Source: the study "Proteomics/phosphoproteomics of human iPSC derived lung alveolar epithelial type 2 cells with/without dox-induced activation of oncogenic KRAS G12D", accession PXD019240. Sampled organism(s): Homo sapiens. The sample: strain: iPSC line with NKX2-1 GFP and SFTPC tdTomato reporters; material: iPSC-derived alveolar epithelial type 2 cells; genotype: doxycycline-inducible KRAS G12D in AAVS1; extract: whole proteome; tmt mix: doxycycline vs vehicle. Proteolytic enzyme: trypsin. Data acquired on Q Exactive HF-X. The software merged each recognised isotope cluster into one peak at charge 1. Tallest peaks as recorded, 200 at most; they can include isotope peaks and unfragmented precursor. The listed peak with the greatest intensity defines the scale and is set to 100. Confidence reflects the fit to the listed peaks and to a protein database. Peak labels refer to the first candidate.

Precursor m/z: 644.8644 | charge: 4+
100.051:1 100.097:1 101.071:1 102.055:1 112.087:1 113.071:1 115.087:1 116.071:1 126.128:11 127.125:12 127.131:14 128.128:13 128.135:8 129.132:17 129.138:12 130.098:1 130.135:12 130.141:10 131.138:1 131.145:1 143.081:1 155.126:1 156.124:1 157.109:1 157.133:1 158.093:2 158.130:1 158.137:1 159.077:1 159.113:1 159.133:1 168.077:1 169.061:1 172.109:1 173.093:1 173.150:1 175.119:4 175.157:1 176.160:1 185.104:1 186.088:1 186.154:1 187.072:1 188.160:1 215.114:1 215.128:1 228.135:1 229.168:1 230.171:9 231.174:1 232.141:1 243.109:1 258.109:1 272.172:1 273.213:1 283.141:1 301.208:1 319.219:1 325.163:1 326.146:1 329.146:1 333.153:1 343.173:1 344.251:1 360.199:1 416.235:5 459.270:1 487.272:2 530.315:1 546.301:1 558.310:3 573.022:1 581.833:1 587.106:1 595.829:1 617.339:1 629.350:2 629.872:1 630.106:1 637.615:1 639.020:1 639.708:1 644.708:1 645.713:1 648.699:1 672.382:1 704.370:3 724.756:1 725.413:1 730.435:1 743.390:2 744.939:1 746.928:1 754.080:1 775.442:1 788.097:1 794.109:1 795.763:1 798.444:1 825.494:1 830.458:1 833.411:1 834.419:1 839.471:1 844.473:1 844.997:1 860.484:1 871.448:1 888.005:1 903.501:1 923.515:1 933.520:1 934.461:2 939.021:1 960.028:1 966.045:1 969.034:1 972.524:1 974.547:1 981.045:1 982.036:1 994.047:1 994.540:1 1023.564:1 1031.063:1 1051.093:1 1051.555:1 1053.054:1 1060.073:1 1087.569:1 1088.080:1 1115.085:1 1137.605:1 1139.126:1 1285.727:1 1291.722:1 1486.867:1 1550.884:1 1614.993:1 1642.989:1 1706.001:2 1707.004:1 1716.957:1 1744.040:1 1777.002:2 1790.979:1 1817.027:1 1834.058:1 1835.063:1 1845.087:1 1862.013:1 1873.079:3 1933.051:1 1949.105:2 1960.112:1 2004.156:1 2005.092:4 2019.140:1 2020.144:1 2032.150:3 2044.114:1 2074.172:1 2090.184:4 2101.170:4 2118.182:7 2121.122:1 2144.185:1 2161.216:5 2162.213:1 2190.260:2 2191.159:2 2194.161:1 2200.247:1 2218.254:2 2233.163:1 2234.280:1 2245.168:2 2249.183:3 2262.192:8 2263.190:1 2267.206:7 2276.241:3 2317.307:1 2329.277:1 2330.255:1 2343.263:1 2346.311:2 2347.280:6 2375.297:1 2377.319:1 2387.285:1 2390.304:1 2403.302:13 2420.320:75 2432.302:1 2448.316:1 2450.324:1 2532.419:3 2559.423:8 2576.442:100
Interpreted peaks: 175.12 y1 +R; 232.14 y2 +G; 360.20 y3 +Q; 459.27 y4 +V; 546.30 y5 +S; 617.34 y6 +A; 704.37 y7 +S; 833.41 y8 +E; 934.46 y9 +T; 1291.72 y10 +K[TMT6plex]; 1706.00 y12 +GK[TMT6plex]; 1834.06 y13 +Q; 974.55 y14++ +N; 2019.14 y15 +A; 2090.18 y16 +A; 2161.22 y17 +A; 2276.24 y18 +D; 301.21 b1 +[TMT6plex]-A; 416.24 b2 +D; 487.27 b3 +A; 558.31 b4 +A; 629.35 b5 +A; 743.39 b6 +N; 871.45 b7 +Q; 1285.73 b9 +GK[TMT6plex]; 1642.99 b10 +K[TMT6plex]; 1744.04 b11 +T; 1873.08 b12 +E; 1960.11 b13 +S; 2118.18 b15 +AS; 157.11 y1-H2O; 158.09 y1-NH3; 215.11 y2-NH3; 343.17 y3-NH3; 845.00 y12-NH3++; 1817.03 y13-NH3; 966.05 y14-NH3++; 2144.19 y17-NH3; 2101.17 b15-NH3; 273.21 a1; 530.32 a4; 1614.99 a10; 1845.09 a12; 2576.44 p; 101.07 imm. Q; 102.06 imm. E; 112.09 imm. R-NH3; 230.17 intact tag; 126.13 reporter; 127.13 reporter; 127.13 reporter; 128.13 reporter; 128.14 reporter; 129.13 reporter; 129.14 reporter; 130.14 reporter; 130.14 reporter; 131.14 reporter; 131.15 reporter; 231.17 intact tag isotope; 1707.00 y12 isotope; 1835.06 y13 isotope; 2020.14 y15 isotope; 2162.21 y17 isotope
Match: [TMT6plex]-ADAAANQGK[TMT6plex]K[TMT6plex]TESASVQGR (prob. 99%)
Mods: a TMT 6/10/11-plex tag on the N-terminus, a TMT 6/10/11-plex tag on K9 and a TMT 6/10/11-plex tag on K10; Precursor mass error: -0.1 ppm; Matched intensity: 61%; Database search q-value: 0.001; Residues whose order the peaks leave open: G8-K9